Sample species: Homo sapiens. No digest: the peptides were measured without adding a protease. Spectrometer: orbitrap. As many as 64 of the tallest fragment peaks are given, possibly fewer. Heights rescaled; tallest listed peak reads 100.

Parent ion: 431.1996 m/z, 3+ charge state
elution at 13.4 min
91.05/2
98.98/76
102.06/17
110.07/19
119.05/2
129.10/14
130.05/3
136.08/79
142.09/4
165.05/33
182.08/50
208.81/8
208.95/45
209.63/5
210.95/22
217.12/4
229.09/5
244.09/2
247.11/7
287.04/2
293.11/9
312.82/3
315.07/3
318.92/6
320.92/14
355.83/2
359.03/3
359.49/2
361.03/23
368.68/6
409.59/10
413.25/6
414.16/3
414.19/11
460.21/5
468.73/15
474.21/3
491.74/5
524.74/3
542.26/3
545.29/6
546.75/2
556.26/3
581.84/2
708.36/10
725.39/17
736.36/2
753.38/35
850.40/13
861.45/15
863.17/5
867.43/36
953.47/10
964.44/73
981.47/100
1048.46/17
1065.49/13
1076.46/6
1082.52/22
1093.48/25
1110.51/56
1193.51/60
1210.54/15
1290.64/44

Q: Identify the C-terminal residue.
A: Y (tyrosine).

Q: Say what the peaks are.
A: 182.08 y1, 545.29 b4, 753.38 b6, 867.43 b7, 981.47 b8, 1110.51 b9, 293.11 y2-H2O, 736.36 b6-NH3, 368.68 b6-NH3^2, 850.40 b7-NH3, 964.44 b8-NH3, 1093.48 b9-NH3, 546.75 b9-H2O^2, 725.39 a6, 953.47 a8, 1082.52 a9, 229.09 NN internal, 244.09 NE internal, 102.06 immonium E, 110.07 immonium H, 136.08 immonium Y

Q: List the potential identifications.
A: KRMEAHNNEY - high

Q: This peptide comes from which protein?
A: Centrosomal protein of 63 kDa (CEP63, Q96MT8), residues 379 to 388.